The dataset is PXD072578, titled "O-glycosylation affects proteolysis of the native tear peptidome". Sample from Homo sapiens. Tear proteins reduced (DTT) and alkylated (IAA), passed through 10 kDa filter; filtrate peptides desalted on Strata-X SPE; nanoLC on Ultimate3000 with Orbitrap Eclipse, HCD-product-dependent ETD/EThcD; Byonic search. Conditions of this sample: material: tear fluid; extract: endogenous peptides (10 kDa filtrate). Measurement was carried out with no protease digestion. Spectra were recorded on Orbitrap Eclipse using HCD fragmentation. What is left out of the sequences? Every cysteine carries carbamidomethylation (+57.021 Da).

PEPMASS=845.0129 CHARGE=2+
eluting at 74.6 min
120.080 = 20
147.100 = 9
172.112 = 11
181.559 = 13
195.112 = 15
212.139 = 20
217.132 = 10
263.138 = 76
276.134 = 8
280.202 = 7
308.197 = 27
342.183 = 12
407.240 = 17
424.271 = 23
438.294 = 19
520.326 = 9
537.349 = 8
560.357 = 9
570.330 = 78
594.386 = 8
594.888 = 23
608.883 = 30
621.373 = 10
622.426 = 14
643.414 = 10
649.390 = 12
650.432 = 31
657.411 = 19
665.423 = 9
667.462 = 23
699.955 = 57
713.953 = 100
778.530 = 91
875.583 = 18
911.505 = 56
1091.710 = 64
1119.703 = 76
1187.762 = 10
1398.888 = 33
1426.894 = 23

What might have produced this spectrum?
  GPIRILKPPFPPIPF: very high

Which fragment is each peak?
{"y2": 263.138, "y5": 570.330, "y8": 911.505, "b4": 424.271, "b5": 537.349, "b6": 650.432, "b7": 778.530, "b8": 875.583, "b8++": 438.294, "b10": 1119.703, "b10++": 560.357, "b11++": 608.883, "b12++": 657.411, "b13": 1426.894, "b13++": 713.953, "b4-NH3": 407.240, "b5-NH3": 520.326, "a10": 1091.710, "int. PP": 195.112, "int. PPI": 308.197, "int. PPF": 342.183, "imm F": 120.080}

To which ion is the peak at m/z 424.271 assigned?
m/z 424.271: b4, the first 4 residues (GPIR), charge 1+.